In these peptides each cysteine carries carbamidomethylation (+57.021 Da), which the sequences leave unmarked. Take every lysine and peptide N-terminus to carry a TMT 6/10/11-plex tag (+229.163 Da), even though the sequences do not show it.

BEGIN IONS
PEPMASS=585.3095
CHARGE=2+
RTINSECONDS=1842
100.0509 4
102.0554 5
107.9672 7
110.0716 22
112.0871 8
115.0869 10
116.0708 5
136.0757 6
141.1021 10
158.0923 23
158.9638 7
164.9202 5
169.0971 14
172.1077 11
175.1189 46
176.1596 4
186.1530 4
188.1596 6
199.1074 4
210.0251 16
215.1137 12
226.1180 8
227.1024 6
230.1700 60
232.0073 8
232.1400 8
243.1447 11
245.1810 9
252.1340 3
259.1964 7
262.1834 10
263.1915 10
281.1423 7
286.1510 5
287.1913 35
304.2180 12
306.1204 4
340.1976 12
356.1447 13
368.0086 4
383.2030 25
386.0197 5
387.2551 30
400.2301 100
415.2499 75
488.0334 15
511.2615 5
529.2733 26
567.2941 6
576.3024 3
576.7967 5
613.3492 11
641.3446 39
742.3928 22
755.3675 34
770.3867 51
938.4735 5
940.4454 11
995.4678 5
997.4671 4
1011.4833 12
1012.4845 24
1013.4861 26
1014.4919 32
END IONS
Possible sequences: {"GQPEEPAGR": "almost certain"}
Modified residues: only the fixed ones; Backbone bonds with an ion: 6 of 8; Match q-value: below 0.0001; Protein: Zinc finger CCCH domain-containing protein 11A (Zc3h11a, Q6NZF1); Species: Mus musculus; Neutral mass: 1168.604 Da; Order not shown by the fragments: P3-E4, P6-A7
Identified fragments: 175.1189 = y1 | 232.1400 = y2 | 400.2301 = y4 | 529.2733 = y5 | 755.3675 = y7 | 287.1913 = b1 | 415.2499 = b2 | 641.3446 = b4 | 770.3867 = b5 | 938.4735 = b7 | 158.0923 = y1-NH3 | 215.1137 = y2-NH3 | 286.1510 = y3-NH3 | 383.2030 = y4-NH3 | 511.2615 = y5-H2O | 259.1964 = a1 | 387.2551 = a2 | 613.3492 = a4 | 742.3928 = a5 | 576.3024 = precursor-H2O^2 | 576.7967 = precursor-NH3^2 | 141.1021 = PA-CO internal | 169.0971 = PA internal | 199.1074 = PE-CO internal | 226.1180 = QP internal | 227.1024 = PE internal | 356.1447 = PEE internal | 102.0554 = immonium E | 112.0871 = immonium R-NH3 | 230.1700 = whole tag

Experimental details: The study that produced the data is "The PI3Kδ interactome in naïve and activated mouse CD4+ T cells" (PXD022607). The sample material stems from Mus musculus. Sample conditions: material: CD4+ T cell blasts; extract: streptavidin affinity purification; mixed: p110δ-AviTag vs control pull-down, unstimulated vs TCR-stimulated. Proteins were subjected to digestion with trypsin. The mass spectrometer used was Q Exactive Plus, with HCD as the fragmentation method.